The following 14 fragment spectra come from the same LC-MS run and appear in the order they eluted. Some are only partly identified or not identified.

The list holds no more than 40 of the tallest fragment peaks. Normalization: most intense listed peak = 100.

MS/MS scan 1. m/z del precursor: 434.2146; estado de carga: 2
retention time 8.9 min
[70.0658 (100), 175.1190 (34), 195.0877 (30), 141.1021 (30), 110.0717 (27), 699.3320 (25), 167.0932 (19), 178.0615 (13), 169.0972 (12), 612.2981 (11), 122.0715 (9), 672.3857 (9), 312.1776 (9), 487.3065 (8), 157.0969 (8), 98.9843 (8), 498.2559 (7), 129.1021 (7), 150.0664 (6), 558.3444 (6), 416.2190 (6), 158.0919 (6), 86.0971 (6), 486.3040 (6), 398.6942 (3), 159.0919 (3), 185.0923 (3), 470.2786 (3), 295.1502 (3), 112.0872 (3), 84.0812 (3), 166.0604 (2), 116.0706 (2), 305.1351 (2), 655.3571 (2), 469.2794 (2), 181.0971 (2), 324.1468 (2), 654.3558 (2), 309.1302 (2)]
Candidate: none found

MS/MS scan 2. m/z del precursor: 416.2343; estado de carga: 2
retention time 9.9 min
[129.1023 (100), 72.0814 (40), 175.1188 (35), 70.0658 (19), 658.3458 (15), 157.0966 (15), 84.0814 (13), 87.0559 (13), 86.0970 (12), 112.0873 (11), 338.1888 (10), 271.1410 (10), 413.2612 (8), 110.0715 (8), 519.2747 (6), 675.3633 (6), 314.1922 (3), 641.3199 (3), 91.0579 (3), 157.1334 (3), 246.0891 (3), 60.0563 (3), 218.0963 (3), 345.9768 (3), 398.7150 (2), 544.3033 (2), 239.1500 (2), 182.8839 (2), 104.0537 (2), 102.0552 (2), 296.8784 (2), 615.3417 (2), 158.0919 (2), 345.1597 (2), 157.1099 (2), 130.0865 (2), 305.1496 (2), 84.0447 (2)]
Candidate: GVNMVRR
How sure: 0.35
Fragment ions: 72.08 (V immonium), 87.06 (N immonium), 104.05 (M immonium), 112.09 (R-17 immonium), 129.10 (a2), 157.10 (b2), 157.11 (y1-18), 158.09 (y1-17), 175.12 (y1), 218.10 (int. NM-28), 246.09 (int. NM), 271.14 (b3), 314.19 (y2-17), 338.19 (y5^2+), 345.16 (int. VNM), 413.26 (y3-17), 544.30 (y4-17), 658.35 (y5-17)

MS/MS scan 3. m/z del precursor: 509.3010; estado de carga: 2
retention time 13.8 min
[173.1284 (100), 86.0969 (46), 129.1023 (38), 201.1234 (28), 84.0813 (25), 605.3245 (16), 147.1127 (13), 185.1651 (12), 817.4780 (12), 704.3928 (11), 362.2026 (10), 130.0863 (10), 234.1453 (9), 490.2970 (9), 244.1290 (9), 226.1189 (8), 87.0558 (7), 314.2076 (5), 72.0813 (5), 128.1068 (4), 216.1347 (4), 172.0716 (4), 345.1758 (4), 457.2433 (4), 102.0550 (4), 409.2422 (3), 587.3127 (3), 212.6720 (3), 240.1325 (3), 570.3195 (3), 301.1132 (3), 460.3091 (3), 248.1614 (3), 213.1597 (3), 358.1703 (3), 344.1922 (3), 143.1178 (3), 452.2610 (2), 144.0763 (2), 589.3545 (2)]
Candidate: TVLVIETSR
How sure: 0.35
Fragment ions: 72.08 (V immonium), 86.10 (L/I immonium), 102.06 (E immonium), 173.13 (a2), 185.17 (int. VL-28), 201.12 (b2), 213.16 (int. VL), 314.21 (b3), 409.24 (y7^2+), 587.31 (y5-18), 605.32 (y5), 704.39 (y6), 817.48 (y7)

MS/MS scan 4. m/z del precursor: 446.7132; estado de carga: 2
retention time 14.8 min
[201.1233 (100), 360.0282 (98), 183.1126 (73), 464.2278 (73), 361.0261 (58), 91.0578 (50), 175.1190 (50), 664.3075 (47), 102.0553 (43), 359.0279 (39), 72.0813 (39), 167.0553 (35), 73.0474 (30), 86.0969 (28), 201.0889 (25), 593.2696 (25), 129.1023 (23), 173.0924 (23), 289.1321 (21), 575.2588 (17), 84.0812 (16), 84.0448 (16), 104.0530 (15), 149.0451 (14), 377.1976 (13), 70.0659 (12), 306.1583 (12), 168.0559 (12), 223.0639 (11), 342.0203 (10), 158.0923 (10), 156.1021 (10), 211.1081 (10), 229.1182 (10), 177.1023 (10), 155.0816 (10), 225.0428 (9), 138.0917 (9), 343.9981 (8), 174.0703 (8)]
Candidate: EVAESAMR
How sure: 0.98
Fragment ions: 72.08 (V immonium), 84.04 (E-18 immonium), 102.06 (a1), 104.05 (M immonium), 158.09 (y1-17), 173.09 (int. AE-28), 175.12 (y1), 201.09 (int. AE), 201.12 (a2), 211.11 (b2-18), 229.12 (b2), 289.13 (y2-17), 306.16 (y2), 377.20 (y3), 464.23 (y4), 575.26 (y5-18), 593.27 (y5), 664.31 (y6)

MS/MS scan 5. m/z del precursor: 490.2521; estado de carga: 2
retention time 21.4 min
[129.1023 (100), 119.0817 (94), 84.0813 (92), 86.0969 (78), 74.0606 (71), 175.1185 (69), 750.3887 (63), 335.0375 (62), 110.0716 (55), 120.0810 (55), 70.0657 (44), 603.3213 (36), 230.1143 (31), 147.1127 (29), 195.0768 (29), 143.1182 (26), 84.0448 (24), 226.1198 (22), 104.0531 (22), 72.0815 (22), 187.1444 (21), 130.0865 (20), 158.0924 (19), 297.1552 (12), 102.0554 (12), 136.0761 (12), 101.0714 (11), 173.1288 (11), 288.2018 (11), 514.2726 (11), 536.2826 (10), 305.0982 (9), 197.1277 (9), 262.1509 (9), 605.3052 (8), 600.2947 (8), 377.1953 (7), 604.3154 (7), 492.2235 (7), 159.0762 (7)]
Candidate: TQFSNNIR
How sure: 0.70
Fragment ions: 74.06 (a1), 84.04 (Q-17 immonium), 86.10 (L/I immonium), 101.07 (Q immonium), 120.08 (F immonium), 158.09 (y1-17), 175.12 (y1), 230.11 (b2), 288.20 (y2), 603.32 (y5), 750.39 (y6)

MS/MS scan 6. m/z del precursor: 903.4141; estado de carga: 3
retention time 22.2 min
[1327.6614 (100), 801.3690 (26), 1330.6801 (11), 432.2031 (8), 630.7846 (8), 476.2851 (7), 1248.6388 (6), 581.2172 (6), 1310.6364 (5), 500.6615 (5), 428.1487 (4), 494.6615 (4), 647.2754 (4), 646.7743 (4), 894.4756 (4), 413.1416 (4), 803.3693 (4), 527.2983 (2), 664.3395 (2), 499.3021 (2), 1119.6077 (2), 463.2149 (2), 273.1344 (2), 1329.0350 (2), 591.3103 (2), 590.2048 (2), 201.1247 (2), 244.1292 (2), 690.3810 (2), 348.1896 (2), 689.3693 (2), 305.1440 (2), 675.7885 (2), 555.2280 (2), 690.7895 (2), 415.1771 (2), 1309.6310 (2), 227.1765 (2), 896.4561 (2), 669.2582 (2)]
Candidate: not identified
A peptide near this m/z would explain some peaks: VTIDKENTTIVDGSGKK (2+, m/z 902.99): 201.12 (b2), 476.29 (y5), 591.31 (y6), 690.38 (y7), 1119.61 (y11), 1248.64 (y12)

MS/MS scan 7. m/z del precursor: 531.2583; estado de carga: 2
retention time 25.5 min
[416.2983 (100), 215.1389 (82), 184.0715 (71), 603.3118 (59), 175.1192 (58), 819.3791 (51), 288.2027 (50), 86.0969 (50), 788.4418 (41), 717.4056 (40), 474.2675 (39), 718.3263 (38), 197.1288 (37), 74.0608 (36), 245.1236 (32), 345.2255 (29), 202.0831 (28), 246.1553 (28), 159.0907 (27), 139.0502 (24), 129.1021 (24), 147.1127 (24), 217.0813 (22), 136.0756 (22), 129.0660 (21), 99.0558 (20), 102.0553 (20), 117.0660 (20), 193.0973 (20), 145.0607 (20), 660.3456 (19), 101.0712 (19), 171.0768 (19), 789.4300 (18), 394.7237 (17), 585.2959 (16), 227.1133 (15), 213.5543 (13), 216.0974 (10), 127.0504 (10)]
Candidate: no reliable match

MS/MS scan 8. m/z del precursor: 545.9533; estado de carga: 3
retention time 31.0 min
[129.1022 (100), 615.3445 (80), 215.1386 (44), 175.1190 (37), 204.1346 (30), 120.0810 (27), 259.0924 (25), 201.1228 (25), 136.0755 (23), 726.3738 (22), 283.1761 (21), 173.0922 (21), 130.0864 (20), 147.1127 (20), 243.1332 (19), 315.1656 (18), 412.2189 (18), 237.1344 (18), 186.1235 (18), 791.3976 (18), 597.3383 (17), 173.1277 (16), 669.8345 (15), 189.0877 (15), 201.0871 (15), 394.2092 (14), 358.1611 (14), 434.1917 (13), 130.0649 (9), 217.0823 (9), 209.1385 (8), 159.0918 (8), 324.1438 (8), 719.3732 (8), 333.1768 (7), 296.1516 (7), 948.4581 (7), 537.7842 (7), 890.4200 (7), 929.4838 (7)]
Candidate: IEEVVHWQPGKEGK
How sure: 0.90
Fragment ions: 129.10 (y1-18), 130.09 (y1-17), 147.11 (y1), 159.09 (W immonium), 186.12 (y2-18), 204.13 (y2), 215.14 (a2), 243.13 (b2), 283.18 (int. PGK), 315.17 (y3-18), 333.18 (y3), 358.16 (int. EEV), 412.22 (int. PGKE), 597.34 (y6-18), 615.34 (y6), 726.37 (y7-17), 929.48 (y8)

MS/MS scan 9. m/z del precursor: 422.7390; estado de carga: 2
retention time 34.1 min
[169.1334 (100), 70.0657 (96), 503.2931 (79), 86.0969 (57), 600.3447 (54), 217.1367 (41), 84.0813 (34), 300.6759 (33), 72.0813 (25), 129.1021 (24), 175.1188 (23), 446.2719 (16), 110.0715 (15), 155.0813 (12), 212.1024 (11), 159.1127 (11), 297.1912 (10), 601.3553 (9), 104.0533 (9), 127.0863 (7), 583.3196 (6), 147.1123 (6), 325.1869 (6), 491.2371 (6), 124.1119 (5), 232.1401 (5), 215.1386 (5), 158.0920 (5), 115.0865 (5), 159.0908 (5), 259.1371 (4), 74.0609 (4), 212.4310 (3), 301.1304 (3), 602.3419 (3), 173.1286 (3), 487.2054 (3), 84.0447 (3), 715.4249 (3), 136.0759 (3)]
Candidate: LMPGGLTR
How sure: 0.85
Fragment ions: 70.07 (P immonium), 74.06 (T immonium), 86.10 (L/I immonium), 104.05 (M immonium), 127.09 (int. PG-28), 155.08 (int. PG), 158.09 (y1-17), 175.12 (y1), 212.10 (int. PGG), 215.14 (int. LT), 217.14 (a2), 259.14 (y2-17), 300.68 (y6^2+), 325.19 (int. PGGL), 446.27 (y4), 503.29 (y5), 583.32 (y6-17), 600.34 (y6)

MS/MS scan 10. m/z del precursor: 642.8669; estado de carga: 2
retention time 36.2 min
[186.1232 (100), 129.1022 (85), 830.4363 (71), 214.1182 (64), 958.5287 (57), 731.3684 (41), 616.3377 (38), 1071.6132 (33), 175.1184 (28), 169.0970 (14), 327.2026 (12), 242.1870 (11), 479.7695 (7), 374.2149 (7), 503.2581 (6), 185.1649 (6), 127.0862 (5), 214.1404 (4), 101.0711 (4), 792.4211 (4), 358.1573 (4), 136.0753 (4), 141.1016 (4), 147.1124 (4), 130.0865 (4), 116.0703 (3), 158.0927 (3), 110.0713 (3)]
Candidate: NVVKVEIEQAR
How sure: 0.80
Fragment ions: 101.07 (Q immonium), 158.09 (y1-17), 175.12 (y1), 186.12 (a2), 214.12 (b2), 374.21 (y3), 503.26 (y4), 616.34 (y5), 1071.61 (y9)

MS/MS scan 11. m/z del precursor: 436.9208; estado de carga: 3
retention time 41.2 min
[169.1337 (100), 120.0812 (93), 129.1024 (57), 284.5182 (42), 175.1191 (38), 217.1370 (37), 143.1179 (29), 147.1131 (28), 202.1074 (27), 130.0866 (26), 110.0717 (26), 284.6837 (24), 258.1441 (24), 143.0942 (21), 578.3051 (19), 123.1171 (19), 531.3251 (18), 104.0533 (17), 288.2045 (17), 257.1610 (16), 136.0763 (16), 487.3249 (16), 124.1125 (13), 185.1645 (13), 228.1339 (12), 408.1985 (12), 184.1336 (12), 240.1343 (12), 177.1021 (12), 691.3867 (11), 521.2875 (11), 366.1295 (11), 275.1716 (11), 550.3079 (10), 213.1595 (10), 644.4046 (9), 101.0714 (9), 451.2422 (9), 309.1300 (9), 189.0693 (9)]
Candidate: IMGLNGHVIVQK
How sure: 0.85
Fragment ions: 101.07 (Q immonium), 104.05 (M immonium), 110.07 (H immonium), 129.10 (y1-18), 130.09 (y1-17), 147.11 (y1), 217.14 (a2), 257.16 (y2-18), 258.14 (y2-17), 275.17 (y2), 309.13 (int. NGH), 408.20 (int. NGHV), 487.32 (y4)

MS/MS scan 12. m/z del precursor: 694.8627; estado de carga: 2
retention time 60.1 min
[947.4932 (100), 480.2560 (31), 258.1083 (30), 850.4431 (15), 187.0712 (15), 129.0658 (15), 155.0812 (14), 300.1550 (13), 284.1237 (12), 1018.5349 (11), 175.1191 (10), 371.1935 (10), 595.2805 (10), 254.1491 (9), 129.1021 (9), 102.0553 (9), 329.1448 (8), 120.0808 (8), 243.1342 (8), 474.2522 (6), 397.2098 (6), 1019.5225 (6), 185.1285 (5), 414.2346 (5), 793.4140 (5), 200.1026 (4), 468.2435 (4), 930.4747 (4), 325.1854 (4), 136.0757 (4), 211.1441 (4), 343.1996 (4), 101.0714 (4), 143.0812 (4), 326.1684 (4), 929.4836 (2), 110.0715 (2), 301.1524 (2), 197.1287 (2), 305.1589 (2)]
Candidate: EQIAESARIESR
How sure: 0.35
Fragment ions: 101.07 (Q immonium), 102.06 (a1), 175.12 (y1), 185.13 (int. IA), 243.13 (int. IE), 258.11 (b2), 343.20 (a3), 371.19 (b3), 474.25 (y8^2+), 929.48 (y8-18), 930.47 (y8-17), 947.49 (y8), 1018.53 (y9)

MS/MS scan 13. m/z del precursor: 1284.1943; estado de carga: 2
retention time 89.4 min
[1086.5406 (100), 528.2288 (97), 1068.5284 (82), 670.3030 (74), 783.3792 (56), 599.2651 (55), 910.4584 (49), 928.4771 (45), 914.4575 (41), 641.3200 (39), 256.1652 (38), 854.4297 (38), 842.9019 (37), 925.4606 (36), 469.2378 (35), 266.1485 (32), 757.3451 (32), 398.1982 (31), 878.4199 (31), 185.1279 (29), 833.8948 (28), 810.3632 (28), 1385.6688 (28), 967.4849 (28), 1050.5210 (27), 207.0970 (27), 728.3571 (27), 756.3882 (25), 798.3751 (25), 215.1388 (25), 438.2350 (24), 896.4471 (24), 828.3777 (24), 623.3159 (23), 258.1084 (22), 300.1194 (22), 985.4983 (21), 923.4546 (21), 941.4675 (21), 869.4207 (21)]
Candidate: none found

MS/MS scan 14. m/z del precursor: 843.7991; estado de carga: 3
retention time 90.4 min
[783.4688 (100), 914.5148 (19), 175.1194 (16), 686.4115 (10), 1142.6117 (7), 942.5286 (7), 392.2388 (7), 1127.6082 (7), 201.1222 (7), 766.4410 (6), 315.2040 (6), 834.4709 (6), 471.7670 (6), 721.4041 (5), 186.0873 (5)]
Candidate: NAPEKLFVLDFLDLMPPTLVTR
How sure: 0.90
Fragment ions: 175.12 (y1), 186.09 (b2), 201.12 (int. VT), 392.24 (y7^2+), 686.41 (y6), 766.44 (y7-17), 783.47 (y7), 914.51 (y8), 1127.61 (b10), 1142.61 (y10)

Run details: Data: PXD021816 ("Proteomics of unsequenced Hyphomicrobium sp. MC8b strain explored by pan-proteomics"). Taxon: Hyphomicrobium sp. MC8b. Experimental condition: strain: MC8b; material: cells; medium: mineral minimal medium; time: exponential phase; genome: PRJEB40967. Protease: trypsin. Tandem mass spectra were obtained on Q Exactive HF.